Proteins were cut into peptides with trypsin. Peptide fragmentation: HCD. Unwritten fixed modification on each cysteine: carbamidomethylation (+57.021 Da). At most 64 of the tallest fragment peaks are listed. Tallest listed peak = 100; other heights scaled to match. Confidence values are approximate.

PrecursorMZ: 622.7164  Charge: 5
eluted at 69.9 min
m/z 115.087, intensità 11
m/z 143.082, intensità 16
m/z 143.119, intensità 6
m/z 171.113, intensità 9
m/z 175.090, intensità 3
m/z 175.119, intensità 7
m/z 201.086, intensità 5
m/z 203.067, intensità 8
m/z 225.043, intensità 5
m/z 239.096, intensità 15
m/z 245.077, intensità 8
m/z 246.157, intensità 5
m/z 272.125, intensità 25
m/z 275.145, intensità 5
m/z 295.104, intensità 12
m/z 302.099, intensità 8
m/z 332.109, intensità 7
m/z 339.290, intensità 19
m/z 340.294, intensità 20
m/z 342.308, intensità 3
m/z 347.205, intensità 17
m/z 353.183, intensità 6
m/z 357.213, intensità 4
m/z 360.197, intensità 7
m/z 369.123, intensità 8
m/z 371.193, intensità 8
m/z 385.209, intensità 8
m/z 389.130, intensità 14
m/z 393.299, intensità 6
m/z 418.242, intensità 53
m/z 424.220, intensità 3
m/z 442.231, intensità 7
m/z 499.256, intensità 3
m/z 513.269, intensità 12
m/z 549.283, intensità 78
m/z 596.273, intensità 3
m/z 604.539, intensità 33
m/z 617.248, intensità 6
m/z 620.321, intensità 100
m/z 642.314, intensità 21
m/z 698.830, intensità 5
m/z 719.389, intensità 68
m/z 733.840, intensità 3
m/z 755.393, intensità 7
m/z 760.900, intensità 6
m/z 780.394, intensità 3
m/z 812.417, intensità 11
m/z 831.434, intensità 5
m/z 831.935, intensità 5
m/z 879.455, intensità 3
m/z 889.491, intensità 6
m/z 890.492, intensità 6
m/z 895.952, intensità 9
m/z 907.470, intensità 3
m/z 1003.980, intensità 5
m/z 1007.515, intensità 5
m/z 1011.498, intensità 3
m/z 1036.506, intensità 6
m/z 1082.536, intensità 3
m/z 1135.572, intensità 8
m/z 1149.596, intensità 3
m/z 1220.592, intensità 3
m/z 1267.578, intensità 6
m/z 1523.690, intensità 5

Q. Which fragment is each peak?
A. y1 +R at 175.119; y2 +A at 246.157; y3 +T at 347.205; y4 +A at 418.242; y5 +M at 549.283; y5++ at 275.145; y6 +A at 620.321; y7 +V at 719.389; y7++ at 360.197; y9 +GI at 889.491; y12 +SDE at 1220.592; b2 +AA at 143.082; b3 +E at 272.125; b4 +L at 385.209; b5 +G at 442.231; b6 +A at 513.269; b7 +E at 642.314; b8 +L at 755.393; b9 +G at 812.417; b17++ at 831.434; b18++ +E at 895.952; b5-H2O at 424.220; a2 at 115.087; a4 at 357.213; LG-CO internal at 143.119; LG internal at 171.113; AE internal at 201.086; SD internal at 203.067; DE internal at 245.077; DEG internal at 302.099; SDE internal at 332.109; AELG internal at 371.193; SDEG internal at 389.130; b17++ M+1 at 831.935; y9 M+1 at 890.492

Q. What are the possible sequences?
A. AAELGAELGAQAISHLEEVSDEGIVAMATAR (0.99)